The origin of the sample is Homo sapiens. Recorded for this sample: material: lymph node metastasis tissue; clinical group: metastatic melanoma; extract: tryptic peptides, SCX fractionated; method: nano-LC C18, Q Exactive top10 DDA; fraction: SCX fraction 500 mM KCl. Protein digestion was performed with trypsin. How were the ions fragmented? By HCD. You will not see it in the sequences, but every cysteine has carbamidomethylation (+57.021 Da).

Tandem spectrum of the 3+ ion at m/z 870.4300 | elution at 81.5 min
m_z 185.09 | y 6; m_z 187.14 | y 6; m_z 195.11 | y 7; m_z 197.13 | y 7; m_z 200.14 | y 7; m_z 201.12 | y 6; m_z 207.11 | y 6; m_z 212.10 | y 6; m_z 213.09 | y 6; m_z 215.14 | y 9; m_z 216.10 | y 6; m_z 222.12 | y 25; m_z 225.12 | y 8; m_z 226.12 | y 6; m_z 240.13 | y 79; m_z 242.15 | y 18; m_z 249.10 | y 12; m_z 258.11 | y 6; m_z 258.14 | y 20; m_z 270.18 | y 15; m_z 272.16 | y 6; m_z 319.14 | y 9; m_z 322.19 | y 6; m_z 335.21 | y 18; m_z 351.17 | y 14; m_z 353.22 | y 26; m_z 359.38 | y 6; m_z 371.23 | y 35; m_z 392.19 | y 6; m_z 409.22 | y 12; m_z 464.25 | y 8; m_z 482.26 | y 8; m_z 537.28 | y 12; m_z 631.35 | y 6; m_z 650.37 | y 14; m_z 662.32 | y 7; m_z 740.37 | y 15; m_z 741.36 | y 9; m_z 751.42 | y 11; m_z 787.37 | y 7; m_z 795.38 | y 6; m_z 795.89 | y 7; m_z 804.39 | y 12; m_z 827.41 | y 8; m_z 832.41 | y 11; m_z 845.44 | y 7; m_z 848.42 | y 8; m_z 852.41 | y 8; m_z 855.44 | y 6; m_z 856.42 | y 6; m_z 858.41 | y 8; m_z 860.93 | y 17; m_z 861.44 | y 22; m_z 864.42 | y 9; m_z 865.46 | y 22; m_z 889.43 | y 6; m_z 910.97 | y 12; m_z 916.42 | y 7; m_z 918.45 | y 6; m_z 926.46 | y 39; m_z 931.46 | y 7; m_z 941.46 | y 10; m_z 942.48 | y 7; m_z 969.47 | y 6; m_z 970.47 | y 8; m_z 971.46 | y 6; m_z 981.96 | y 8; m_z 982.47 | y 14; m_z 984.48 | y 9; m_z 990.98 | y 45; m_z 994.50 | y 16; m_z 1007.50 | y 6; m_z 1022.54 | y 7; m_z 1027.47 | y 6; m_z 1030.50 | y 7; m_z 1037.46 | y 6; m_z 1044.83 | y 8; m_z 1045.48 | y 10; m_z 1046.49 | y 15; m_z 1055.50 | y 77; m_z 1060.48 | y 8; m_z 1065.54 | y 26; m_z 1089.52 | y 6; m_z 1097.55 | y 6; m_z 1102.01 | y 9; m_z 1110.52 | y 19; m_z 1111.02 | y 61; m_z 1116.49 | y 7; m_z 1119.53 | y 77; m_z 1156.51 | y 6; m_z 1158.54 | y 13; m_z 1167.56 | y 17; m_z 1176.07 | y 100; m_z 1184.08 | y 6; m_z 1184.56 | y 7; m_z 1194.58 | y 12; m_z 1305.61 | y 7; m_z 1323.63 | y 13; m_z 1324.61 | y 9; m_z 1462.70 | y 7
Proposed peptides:
* EKLQEEMLQREEAENTLQSFR via the M+1 peak - very likely, 90%
From protein: Vimentin (VIM, P08670)
Neutral mass: 2608.268 Da (M+1 peak)
Order taken from the database: E1-K2, F20-R21
Peak assignments:
mz,ion
187.14,TL-CO internal
197.13,TL-H2O internal
215.14,TL internal
216.10,NT internal
240.13,b2-H2O
242.15,LQ internal
258.11,QE internal
258.14,b2
322.19,y2
353.22,b3-H2O
371.23,b3
392.19,y3-NH3
409.22,y3
482.26,b4-NH3
537.28,y4
650.37,y5
662.32,y11++
740.37,y12++
751.42,y6
795.38,y13-H2O++
795.89,y13-NH3++
804.39,y13++
848.42,y7-NH3
852.41,y14-NH3++
860.93,y14++
861.44,y14++ isotope
864.42,prec-NH3+++
865.46,y7
926.46,y15++
971.46,b16-NH3++
981.96,y16-H2O++
982.47,y16-NH3++
984.48,b8-NH3
990.98,y16++
994.50,y8
1046.49,y17-H2O++
1055.50,y17++
1065.54,y9
1110.52,y18-H2O++
1111.02,y18-NH3++
1119.53,y18++
1167.56,y19-NH3++
1176.07,y19++
1194.58,y10
1305.61,y11-H2O
1323.63,y11
1462.70,y12-NH3